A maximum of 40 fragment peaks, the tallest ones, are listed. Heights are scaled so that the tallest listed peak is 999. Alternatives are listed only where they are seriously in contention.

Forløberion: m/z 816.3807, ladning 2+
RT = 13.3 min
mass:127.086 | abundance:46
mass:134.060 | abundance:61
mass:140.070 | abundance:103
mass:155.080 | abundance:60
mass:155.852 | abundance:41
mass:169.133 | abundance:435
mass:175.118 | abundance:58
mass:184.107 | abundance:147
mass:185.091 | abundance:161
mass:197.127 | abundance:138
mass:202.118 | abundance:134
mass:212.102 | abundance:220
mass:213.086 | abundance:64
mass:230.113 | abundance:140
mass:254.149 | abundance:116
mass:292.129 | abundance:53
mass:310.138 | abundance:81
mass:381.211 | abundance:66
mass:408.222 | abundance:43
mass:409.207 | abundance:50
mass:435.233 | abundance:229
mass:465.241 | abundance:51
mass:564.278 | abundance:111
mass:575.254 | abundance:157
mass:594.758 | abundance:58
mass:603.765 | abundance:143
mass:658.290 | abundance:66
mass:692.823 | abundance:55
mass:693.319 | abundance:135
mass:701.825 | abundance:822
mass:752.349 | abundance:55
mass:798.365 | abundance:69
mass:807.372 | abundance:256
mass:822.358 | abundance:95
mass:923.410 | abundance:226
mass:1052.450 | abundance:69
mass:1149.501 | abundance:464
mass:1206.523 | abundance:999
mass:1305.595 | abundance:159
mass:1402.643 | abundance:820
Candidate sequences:
#1 QTPVGPETEEEPYR: 0.99
Share of listed intensity explained: 89%
Backbone bonds with an ion: 12 of 13
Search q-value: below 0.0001
Protein's organism: Canis lupus
Precursor neutral mass: 1630.747 Da
Identified fragments:
- internal GP-CO, 127.09
- internal GP, 155.08
- internal PV-CO, 169.13
- y1, 175.12
- internal PV, 197.13
- a2, 202.12
- b2-H2O, 212.10
- b2-NH3, 213.09
- b2, 230.11
- internal PVG, 254.15
- b3-NH3, 310.14
- b4-H2O, 408.22
- b4-NH3, 409.21
- y3, 435.23
- b5-H2O, 465.24
- y4, 564.28
- y9++, 575.25
- y10-H2O++, 594.76
- y10++, 603.77
- y12-H2O++, 692.82
- y5, 693.32
- y12++, 701.83
- y13++, 752.35
- p-H2O++, 807.37
- y6, 822.36
- y7, 923.41
- y8, 1052.45
- y9, 1149.50
- y10, 1206.52
- y11, 1305.60
- y12, 1402.64

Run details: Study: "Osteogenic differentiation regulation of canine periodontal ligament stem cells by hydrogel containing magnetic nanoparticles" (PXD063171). The material is from Canis lupus lupus. enzyme=trypsin. Instrument used: Q Exactive.